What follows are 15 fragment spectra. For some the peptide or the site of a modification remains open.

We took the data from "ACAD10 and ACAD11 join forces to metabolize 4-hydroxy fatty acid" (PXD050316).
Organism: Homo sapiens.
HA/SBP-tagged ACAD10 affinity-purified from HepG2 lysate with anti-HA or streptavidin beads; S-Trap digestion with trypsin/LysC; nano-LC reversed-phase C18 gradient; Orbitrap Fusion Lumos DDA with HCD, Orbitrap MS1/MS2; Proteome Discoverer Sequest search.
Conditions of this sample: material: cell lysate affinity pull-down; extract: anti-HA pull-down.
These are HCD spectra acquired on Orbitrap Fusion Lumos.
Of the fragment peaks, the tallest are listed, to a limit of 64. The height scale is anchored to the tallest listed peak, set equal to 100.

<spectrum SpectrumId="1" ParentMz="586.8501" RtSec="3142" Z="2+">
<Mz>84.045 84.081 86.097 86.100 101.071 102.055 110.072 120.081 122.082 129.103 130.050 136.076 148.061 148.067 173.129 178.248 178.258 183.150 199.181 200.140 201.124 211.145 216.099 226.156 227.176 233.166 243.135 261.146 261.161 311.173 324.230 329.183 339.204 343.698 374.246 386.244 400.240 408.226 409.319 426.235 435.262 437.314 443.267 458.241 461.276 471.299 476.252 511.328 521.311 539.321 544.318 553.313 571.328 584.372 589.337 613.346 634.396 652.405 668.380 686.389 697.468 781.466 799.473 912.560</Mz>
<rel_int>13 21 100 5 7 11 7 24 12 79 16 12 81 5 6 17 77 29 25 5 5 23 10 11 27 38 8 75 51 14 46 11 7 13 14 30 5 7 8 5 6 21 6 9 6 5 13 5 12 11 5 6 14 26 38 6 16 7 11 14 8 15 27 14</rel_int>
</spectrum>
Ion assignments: immonium E-H2O = 84.05; immonium L/I = 86.10; immonium Q = 101.07; immonium E = 102.06; immonium F = 120.08; y1-H2O = 130.05; y1 = 148.06; internal LS-CO = 173.13; internal PI-CO = 183.15; internal IL-CO = 199.18; internal LS = 201.12; internal PI = 211.15; internal SQ = 216.10; internal IL = 227.18; a2 = 233.17; y2-H2O = 243.14; y2 = 261.15; b2 = 261.16; internal LSQ-H2O = 311.17; internal PIL = 324.23; internal LSQ = 329.18; internal QPI = 339.20; b3 = 374.25; internal LSQP = 426.24; internal PILL = 437.31; b4-H2O = 443.27; b4 = 461.28; internal FLSQ = 476.25; b5-H2O = 571.33; y5 = 584.37; b5 = 589.34; b6-H2O = 668.38; b6 = 686.39; b7-H2O = 781.47; b7 = 799.47; b8 = 912.56
Putative peptide: IFLSQPILLE 99%

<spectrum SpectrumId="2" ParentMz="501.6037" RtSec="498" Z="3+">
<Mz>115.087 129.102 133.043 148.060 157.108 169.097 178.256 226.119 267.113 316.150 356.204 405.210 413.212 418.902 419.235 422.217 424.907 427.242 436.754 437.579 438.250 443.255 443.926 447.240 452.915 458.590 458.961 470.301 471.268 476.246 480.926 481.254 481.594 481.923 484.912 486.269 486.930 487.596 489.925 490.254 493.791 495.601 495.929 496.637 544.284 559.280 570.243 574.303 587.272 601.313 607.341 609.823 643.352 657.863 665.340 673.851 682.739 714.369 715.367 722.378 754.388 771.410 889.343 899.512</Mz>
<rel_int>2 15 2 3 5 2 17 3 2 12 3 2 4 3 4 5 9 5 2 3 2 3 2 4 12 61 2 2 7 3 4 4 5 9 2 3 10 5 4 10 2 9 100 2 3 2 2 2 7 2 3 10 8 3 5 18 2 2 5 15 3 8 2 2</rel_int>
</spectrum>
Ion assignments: immonium C(cam) = 133.04; y1 = 148.06; b3 = 356.20; y3 = 405.21; b7-H2O^2 = 413.21; b7^2 = 422.22; b4 = 427.24; prec-H2O^3 = 495.60; prec-NH3^3 = 495.93; y4-NH3 = 544.28; a5 = 559.28; b5-NH3 = 570.24; y9^2 = 574.30; b5 = 587.27; y10-NH3^2 = 601.31; y10^2 = 609.82; y5-NH3 = 643.35; y11-NH3^2 = 665.34; y11^2 = 673.85; b6 = 715.37; y6-NH3 = 771.41; y7-NH3 = 899.51
Putative peptide: RQAAC(cam)KQVRRTE 99%

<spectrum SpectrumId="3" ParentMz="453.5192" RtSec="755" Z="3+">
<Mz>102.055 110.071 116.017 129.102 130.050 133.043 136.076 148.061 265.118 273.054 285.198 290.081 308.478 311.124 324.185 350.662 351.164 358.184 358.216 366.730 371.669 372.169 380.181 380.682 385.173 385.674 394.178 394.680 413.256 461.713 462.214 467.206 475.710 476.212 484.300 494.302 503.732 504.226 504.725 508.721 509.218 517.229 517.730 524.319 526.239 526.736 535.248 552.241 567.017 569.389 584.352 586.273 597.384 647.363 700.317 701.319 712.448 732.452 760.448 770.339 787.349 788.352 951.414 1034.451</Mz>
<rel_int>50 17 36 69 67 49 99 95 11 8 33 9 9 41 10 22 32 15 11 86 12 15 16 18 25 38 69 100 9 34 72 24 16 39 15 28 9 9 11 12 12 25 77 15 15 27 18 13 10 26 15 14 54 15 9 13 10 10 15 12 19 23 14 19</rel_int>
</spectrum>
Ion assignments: immonium E = 102.06; immonium H = 110.07; y1-H2O = 130.05; immonium C(cam) = 133.04; immonium Y = 136.08; y1 = 148.06; a2 = 265.12; y2-H2O = 290.08; b5^2 = 350.66; b6-H2O^2 = 385.17; b6^2 = 394.18; b7^2 = 475.71; b8-H2O^2 = 517.23; b8^2 = 526.24; b4 = 586.27; b5 = 700.32; b6 = 787.35
Putative peptide: YERHNSYTC(cam)E 99%

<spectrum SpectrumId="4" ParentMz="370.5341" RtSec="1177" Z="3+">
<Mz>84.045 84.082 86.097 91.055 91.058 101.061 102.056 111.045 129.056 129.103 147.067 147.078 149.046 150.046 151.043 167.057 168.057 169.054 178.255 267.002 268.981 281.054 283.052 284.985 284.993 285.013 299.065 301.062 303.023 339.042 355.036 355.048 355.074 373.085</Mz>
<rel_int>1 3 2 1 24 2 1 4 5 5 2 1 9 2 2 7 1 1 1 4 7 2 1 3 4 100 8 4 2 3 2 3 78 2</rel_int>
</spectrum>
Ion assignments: immonium E-H2O = 84.05; immonium K-NH3 = 84.08; immonium L/I = 86.10; immonium E = 102.06; a2 = 147.08
Putative peptide: SSSMKISKLE 60%

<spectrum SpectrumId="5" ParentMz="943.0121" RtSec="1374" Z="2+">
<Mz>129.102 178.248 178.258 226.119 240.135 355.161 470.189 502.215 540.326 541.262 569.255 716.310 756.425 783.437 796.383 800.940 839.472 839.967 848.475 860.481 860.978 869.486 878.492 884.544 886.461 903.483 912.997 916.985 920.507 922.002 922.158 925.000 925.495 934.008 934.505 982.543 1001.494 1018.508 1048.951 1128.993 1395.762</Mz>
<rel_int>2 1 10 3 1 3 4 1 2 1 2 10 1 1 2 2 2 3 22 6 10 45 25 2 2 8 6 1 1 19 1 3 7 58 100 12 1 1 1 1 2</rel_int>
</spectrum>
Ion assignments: b5 = 540.33; b15-H2O^2 = 860.48; b15-NH3^2 = 860.98; b15^2 = 869.49; y7-NH3 = 886.46; y7 = 903.48; prec-H2O^2 = 934.01; prec-NH3^2 = 934.51; b9 = 982.54; y8 = 1018.51
Putative peptide: AALQRAKQDMARQLRE 90%

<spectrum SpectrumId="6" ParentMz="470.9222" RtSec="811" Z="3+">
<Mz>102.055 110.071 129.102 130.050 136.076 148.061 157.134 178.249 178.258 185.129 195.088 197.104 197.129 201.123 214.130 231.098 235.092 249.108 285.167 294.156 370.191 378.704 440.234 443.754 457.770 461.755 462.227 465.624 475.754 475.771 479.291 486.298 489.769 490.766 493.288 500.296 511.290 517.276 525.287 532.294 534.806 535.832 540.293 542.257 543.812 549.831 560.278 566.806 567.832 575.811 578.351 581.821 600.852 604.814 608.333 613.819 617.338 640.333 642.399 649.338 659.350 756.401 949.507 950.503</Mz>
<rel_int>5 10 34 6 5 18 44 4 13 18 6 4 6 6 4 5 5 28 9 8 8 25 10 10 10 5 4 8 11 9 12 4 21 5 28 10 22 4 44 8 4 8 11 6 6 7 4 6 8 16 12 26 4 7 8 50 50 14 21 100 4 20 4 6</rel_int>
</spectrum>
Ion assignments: immonium E = 102.06; immonium H = 110.07; y1-H2O = 130.05; y1 = 148.06; a2 = 157.13; b2 = 185.13; y2-H2O = 231.10; y2 = 249.11; internal AGR = 285.17; internal VGH = 294.16; b10^2 = 532.29; y5 = 542.26; y11-CH4SO^2 = 581.82; y11-H2O^2 = 604.81; y11^2 = 613.82; y12-CH4SO^2 = 617.34; y12-H2O^2 = 640.33; y12^2 = 649.34; y9-CH4SO = 949.51
Putative peptide: LAGRPM(ox)KVGHVTE 98%

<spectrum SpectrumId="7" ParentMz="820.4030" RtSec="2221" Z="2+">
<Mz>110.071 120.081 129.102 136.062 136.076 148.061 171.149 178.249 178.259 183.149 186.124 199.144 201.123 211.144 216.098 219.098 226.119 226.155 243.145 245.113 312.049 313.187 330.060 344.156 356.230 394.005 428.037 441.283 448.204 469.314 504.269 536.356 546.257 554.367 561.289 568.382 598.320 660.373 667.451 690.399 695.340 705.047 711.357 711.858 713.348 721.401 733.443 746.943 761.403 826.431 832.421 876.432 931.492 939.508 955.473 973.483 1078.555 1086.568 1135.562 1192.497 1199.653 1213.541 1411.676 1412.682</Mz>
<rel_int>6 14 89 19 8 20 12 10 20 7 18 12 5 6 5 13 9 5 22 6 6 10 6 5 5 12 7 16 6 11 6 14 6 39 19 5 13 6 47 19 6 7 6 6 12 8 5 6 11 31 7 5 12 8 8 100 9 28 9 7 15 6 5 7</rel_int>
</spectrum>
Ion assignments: immonium F = 120.08; immonium Y = 136.08; y1 = 148.06; y2 = 219.10; b6 = 660.37; b14^2 = 711.36; b14^2 13C = 711.86; b8 = 832.42; b9 = 931.49; b10 = 1078.56
Putative peptide: TGKPLYGDVFGTNAAE 90%

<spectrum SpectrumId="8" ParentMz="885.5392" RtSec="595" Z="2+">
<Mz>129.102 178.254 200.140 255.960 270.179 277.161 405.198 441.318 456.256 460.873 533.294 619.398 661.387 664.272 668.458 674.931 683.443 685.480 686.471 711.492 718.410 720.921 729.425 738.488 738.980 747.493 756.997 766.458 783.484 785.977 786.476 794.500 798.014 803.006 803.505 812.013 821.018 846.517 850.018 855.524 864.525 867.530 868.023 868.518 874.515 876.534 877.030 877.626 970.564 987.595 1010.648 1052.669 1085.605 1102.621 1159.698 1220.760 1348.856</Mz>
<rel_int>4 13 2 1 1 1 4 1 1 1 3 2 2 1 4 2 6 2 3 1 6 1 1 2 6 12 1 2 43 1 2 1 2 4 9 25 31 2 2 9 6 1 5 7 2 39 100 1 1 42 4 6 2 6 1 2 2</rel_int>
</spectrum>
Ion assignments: b2 = 200.14; y3 = 405.20; b4 = 441.32; internal ARDL = 456.26; y4 = 533.29; b11^2 = 619.40; y5 = 661.39; b6 = 668.46; b12-NH3^2 = 674.93; b12^2 = 683.44; y6 = 718.41; y12-NH3^2 = 720.92; y12^2 = 729.43; b13-H2O^2 = 738.49; b13-NH3^2 = 738.98; b13^2 = 747.49; b7-NH3 = 766.46; b7 = 783.48; y13^2 = 785.98; y13^2 13C = 786.48; b14-H2O^2 = 803.01; b14-NH3^2 = 803.51; b14^2 = 812.01; y14^2 = 850.02; y7 = 874.52; prec-H2O^2 = 876.53; prec-NH3^2 = 877.03; y8-NH3 = 970.56; y8 = 987.60; b9 = 1052.67; y9-NH3 = 1085.61; y9 = 1102.62; b11-NH3 = 1220.76; b12-NH3 = 1348.86
Putative peptide: AKIKARDLRGKKKEE 99%

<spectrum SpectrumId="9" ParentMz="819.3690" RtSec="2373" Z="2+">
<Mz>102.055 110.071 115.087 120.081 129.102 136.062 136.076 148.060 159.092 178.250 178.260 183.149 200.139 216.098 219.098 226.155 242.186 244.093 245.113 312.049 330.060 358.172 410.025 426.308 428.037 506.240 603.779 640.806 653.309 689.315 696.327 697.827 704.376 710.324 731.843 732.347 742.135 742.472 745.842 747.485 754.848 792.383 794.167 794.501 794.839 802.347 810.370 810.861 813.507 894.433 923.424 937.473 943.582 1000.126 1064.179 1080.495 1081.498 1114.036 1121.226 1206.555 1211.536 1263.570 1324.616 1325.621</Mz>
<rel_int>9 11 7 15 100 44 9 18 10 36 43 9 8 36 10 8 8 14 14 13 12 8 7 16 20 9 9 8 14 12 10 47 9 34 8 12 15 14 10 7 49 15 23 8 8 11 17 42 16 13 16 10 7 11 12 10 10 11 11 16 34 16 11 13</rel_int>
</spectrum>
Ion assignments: immonium E = 102.06; immonium F = 120.08; y1 = 148.06; immonium W = 159.09; a3 = 216.10; y2 = 219.10; b3 = 244.09; y3-NH3 = 358.17; y4 = 506.24; y9-NH3^2 = 603.78; y10^2 = 640.81; y5 = 653.31; y11-NH3^2 = 689.32; y11^2 = 697.83; b12^2 = 710.32; b13^2 = 745.84; y6-NH3 = 792.38; prec-H2O^2 = 810.37; prec-NH3^2 = 810.86; y7-NH3 = 923.42; y9-NH3 = 1206.56; y10-NH3 = 1263.57
Putative peptide: GGENGPWMRFMRAE 90%

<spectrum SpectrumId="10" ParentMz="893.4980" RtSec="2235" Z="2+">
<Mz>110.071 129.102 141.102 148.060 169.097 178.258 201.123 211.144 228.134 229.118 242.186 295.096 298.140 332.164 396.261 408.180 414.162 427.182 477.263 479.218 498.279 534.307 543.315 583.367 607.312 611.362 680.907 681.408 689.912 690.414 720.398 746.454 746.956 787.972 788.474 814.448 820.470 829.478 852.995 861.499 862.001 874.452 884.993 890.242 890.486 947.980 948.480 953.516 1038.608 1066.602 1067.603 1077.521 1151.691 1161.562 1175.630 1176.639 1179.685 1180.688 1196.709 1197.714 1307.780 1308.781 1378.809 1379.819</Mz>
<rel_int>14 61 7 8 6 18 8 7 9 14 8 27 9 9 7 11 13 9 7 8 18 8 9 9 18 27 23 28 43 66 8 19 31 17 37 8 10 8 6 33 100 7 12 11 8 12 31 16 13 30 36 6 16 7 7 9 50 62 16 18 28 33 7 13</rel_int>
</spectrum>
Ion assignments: y1 = 148.06; b2 = 228.13; y2 = 295.10; internal ALM(ox) = 332.16; y3 = 408.18; b9^2 = 477.26; y4 = 479.22; b4 = 498.28; y5-CH4SO = 543.32; a5 = 583.37; y5 = 607.31; b5 = 611.36; b13-H2O^2 = 680.91; b13-H2O^2 13C = 681.41; b13^2 = 689.91; b13^2 13C = 690.41; y6 = 720.40; b14^2 = 746.45; b14^2 13C = 746.96; prec-CH4SO^2 = 861.50; prec-NH3^2 = 884.99; b9 = 953.52; a10 = 1038.61; b10 = 1066.60; b10 13C = 1067.60; a11 = 1151.69; y11 = 1175.63; y11 13C = 1176.64; b11 = 1179.69; b11 13C = 1180.69; b12 = 1307.78; b12 13C = 1308.78; b13 = 1378.81
Putative peptide: VQNRIPSGTILKALM(ox)E 99%

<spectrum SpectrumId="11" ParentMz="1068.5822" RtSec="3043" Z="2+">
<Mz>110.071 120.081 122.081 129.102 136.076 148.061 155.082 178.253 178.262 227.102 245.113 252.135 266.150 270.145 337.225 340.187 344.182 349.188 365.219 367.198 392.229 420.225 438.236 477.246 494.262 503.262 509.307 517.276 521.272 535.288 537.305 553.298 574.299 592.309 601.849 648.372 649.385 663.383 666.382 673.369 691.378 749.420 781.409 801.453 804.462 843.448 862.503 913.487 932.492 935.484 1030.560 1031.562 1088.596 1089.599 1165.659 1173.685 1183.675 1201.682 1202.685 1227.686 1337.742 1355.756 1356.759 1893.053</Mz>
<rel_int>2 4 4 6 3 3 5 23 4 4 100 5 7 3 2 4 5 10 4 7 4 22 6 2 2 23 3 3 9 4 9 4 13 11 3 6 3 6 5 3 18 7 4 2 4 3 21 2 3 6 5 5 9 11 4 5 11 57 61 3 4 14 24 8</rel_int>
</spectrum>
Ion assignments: y1 = 148.06; internal PG = 155.08; y2-H2O = 227.10; y2 = 245.11; internal PGP = 252.14; internal PPA = 266.15; internal PAT = 270.15; a4 = 337.23; internal PEL = 340.19; y3 = 344.18; internal PGPP = 349.19; b4 = 365.22; internal PPAT = 367.20; internal PGPPA = 420.23; internal PPATA = 438.24; internal PELPG = 494.26; internal PGPPAT = 521.27; internal PPATAV = 537.31; internal PGPLST = 553.30; b7-H2O = 648.37; b7 = 666.38; y8 = 781.41; b9 = 862.50; y10 = 935.48; y11-H2O = 1030.56; y11-H2O 13C = 1031.56; b11 = 1088.60; b11 13C = 1089.60; a12 = 1173.69; b12-H2O = 1183.68; b12 = 1201.68; b12 13C = 1202.69; b14-H2O = 1337.74; b14 = 1355.76
Putative peptide: LPGPLSTPVPELPGPPATAVPE 90%

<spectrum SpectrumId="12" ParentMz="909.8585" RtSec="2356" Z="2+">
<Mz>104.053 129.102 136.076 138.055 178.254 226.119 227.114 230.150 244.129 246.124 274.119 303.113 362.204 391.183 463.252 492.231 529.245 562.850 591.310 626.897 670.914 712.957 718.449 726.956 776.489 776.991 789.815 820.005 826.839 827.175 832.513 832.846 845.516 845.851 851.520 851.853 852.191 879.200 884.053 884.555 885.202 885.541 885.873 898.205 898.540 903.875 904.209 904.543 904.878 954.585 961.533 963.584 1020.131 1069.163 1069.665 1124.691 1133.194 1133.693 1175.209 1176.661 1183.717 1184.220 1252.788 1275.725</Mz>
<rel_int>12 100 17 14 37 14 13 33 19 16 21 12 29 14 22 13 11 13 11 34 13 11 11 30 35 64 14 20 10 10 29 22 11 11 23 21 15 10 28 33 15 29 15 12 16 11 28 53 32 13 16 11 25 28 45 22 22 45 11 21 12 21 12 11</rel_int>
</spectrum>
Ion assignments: immonium M = 104.05; b2-H2O = 226.12; b2 = 244.13; b5 = 529.25
Putative peptide: KDPGMGAM(ox)GGMGGGMGGGMF 20%; or KDPGMGAMGGM(ox)GGGMGGGMF 15%; or KDPGMGAMGGMGGGMGGGM(ox)F 10%; or KDPGMGAMGGMGGGM(ox)GGGMF 10%
Localization is not certain.

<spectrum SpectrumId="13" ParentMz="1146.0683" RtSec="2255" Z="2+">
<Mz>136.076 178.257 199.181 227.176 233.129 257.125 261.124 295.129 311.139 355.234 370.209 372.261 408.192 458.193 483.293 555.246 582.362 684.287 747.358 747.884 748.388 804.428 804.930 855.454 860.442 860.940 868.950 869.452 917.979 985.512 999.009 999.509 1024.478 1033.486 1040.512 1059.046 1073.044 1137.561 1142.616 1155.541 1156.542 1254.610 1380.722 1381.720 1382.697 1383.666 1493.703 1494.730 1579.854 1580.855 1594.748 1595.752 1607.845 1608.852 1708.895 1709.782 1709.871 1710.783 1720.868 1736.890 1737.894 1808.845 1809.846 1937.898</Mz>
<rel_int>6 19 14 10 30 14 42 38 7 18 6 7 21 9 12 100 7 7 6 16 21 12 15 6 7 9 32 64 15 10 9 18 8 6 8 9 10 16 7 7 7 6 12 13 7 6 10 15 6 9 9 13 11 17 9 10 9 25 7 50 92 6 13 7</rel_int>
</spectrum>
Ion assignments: immonium Y = 136.08; a2 = 199.18; b2 = 227.18; internal PY-CO = 233.13; internal QQ = 257.13; internal PY = 261.12; y2 = 295.13; internal YF = 311.14; b3 = 355.23; internal LQQ = 370.21; internal PYF = 408.19; y3 = 458.19; b4 = 483.29; y4 = 555.25; b5 = 582.36; y5 = 684.29; y12^2 = 747.36; b13^2 = 747.88; b13^2 13C = 748.39; b14^2 = 804.43; b14^2 13C = 804.93; b15-NH3^2 = 860.44; b15-NH3^2 13C = 860.94; b15^2 = 868.95; b15^2 13C = 869.45; b17^2 = 999.01; b17^2 13C = 999.51; y17-NH3^2 = 1024.48; prec-NH3^2 = 1137.56; b10 = 1142.62; b12 = 1380.72; b12 13C = 1381.72; y12 = 1493.70; a14 = 1579.85; a14 13C = 1580.86; y13 = 1594.75; y13 13C = 1595.75; b14 = 1607.85; b14 13C = 1608.85; a15 = 1708.90; y14 = 1709.78; b15 = 1736.89; b15 13C = 1737.89; y15 = 1808.85
Putative peptide: LLQQVDTSTRTHNLEPYFE 99%

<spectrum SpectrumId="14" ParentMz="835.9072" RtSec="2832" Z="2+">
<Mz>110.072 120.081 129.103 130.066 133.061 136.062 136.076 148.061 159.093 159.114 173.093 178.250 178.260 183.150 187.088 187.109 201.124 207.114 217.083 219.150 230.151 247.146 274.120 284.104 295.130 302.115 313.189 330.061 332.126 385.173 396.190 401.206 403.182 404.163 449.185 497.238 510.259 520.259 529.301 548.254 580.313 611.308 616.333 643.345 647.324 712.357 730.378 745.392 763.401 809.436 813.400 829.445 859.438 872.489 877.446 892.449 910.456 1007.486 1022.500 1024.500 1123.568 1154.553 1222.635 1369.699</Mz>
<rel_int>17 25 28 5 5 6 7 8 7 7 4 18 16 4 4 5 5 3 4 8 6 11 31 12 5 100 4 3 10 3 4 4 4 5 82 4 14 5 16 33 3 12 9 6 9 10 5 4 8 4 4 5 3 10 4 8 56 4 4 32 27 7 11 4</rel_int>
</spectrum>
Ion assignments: immonium F = 120.08; y1 = 148.06; immonium W = 159.09; internal FV-CO = 219.15; internal TK = 230.15; internal FV = 247.15; a2 = 274.12; b2-H2O = 284.10; y2 = 295.13; b2 = 302.12; internal VVN = 313.19; internal PTTT = 401.21; b3 = 449.19; y4 = 510.26; a4 = 520.26; internal PTTTK = 529.30; b4 = 548.25; y5 = 611.31; internal PTTTKS = 616.33; b5 = 647.32; y6 = 712.36; y7 = 813.40; y8-H2O = 892.45; y8 = 910.46; y9 = 1024.50; y10 = 1123.57; y11 = 1222.64; y12 = 1369.70
Putative peptide: DWFVVNPTTTKSFE 99%

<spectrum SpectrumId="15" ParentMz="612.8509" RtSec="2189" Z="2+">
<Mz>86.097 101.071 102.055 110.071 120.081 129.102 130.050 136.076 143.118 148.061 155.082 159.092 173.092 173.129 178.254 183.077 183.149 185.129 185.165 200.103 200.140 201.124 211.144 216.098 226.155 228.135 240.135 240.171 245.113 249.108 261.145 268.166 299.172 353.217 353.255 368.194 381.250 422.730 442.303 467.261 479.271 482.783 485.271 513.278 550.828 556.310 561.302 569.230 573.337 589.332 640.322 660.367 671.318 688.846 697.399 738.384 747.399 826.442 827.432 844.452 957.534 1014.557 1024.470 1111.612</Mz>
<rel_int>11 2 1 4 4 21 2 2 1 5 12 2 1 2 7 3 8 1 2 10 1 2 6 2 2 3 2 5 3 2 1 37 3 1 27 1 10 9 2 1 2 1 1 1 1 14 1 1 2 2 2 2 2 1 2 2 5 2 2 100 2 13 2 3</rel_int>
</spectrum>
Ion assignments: immonium L/I = 86.10; immonium E = 102.06; y1-H2O = 130.05; y1 = 148.06; internal PG = 155.08; internal AT = 173.09; a2 = 183.15; internal AL = 185.13; b2 = 211.14; a3 = 240.17; y2 = 261.15; b3 = 268.17; a4 = 353.26; b4 = 381.25; y8^2 = 422.73; y9^2 = 479.27; b10^2 = 482.78; internal PSATR = 513.28; y11^2 = 556.31; y5 = 589.33; y6 = 660.37; y7 = 747.40; y8-H2O = 826.44; y8-NH3 = 827.43; y8 = 844.45; y9 = 957.53; y10 = 1014.56; y11 = 1111.61
Putative peptide: LPGLPSATRALE 99%